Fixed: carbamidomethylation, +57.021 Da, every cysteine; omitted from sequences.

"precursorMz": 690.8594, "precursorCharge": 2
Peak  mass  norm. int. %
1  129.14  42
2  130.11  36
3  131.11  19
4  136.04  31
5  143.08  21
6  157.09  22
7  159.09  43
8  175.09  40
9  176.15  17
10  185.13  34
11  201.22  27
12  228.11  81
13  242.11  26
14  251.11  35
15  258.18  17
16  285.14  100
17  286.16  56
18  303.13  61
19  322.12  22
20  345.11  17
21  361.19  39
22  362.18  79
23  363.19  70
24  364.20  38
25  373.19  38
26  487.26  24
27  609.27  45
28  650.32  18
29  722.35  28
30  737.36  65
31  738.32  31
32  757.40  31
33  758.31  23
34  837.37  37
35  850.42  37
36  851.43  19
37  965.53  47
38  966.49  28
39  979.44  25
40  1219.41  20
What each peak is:
- y(1)-H2O, 129.14
- imm Y, 136.04
- b(1), 159.09
- b(2)-H2O, 228.11
- b(3)-H2O or y(2)-H2O, 285.14
- b(3) or y(2), 303.13
- y(4), 487.26
- y(5), 650.32
- y(6), 737.36
- y(6)+i, 738.32
- y(7), 850.42
- y(7)+i, 851.43
- y(8), 965.53
- y(8)+i, 966.49
Sequence: [Carbamyl]-DSGLDISYALRK (0.80); else another sequence or form (0.20)
Observed mass: 1379.704 Da

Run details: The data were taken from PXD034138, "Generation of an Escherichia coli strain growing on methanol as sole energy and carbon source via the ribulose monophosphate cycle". Biological source: Escherichia coli. The study compares the proteome of an ancestral methanol-dependent Escherichia coli strain (BW25113 ΔfrmA ΔtpiA expressing mdh, hps and phi) grown on methanol plus pyruvate with that of an evolved synthetic methylotroph grown on methanol alone. Five biological replicate cultures per strain were harvested at mid-exponential phase and analysed by label-free proteomics. The sample: material: cells. The digestion used trypsin. Analysis was carried out on Orbitrap Fusion Lumos. Fragment m/z values are accurate only to about 0.5.